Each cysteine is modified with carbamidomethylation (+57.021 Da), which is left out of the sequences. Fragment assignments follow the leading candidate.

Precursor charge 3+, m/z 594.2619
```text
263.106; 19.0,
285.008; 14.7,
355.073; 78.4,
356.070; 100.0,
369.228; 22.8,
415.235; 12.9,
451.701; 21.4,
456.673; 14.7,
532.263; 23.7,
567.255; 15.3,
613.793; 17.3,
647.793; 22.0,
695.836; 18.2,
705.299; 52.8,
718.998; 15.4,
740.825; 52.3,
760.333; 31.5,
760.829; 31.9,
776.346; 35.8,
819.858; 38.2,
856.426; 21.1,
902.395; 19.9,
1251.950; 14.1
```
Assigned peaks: y13++ (705.30); y14++ (740.83); y16++ (819.86); y15++ (776.35); y3 (369.23); y12++ (647.79); y8 (856.43)
Match: AASAADDADHVDDSAPPR [strong]
Elemental formula: C71H109N23O31
Error: -1.2 ppm
Explained intensity: 35%
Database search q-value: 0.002
From protein: Uncharacterized protein (MXAN_0050, Q1DG90)
Taxon: Myxococcus xanthus
Precursor neutral mass: 1779.764 Da
Specificity: one end was not made by the enzyme
Residues the ladder does not order: D7-H10, V11-A15, P16-R18

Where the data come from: organism=Myxococcus xanthus DK 1622. Experimental condition: strain: DK1622 background; material: cells. Protease used: trypsin. MS2 spectra: HCD, acquired on Orbitrap Exploris 480.